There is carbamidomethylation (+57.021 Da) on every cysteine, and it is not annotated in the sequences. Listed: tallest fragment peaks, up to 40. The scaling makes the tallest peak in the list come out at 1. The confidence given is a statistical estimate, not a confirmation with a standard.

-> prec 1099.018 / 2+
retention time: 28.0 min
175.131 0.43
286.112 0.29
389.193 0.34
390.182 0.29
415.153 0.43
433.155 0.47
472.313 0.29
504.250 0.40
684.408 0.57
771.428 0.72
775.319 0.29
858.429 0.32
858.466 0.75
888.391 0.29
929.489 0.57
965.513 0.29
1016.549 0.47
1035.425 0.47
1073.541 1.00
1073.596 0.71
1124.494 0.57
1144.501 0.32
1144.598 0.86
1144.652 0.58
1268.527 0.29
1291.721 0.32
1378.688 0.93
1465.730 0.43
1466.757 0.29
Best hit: DSTEIEGSSFAGSASSPDALLR - 0.99
Elemental formula: C91H145N25O38; Theoretical neutral mass: 2196.0182 Da; Share of listed intensity explained: 69%; Bonds covered: 11 of 21; Stretches of unproven order: D1-E4, I5-G7, S9-F10, P17-D18, A19-R22
Annotation: 472.31 y4; 684.41 y6; 771.43 y7; 858.47 y8; 929.49 y9; 1016.55 y10; 1073.54 y11; 1144.60 y12; 1378.69 y14; 1465.73 y15; 433.16 b4; 1124.49 b11; 1268.53 b13; 286.11 b3-H2O; 415.15 b4-H2O; 888.39 b9-H2O; 1035.43 b10-H2O; 1466.76 y15 M+1

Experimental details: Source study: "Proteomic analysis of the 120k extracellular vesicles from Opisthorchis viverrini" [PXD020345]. The sample was sourced from Opisthorchis viverrini. The study characterises the proteome of purified 120k extracellular vesicles secreted by adult Opisthorchis viverrini liver flukes. The vesicles were split by sequential extraction into surface peptides released by trypsin shaving, intravesicular cargo proteins and membrane proteins. Cargo and membrane proteins were each run on a gel and cut into five slices. Sample conditions: material: 120k extracellular vesicles from adult worm excretory/secretory products; medium: RPMI 1640 with 1% glucose; extract: intravesicular cargo proteins (sonication release); fraction: gel slice 5. enzyme=trypsin. The mass spectrometer was TripleTOF 6600.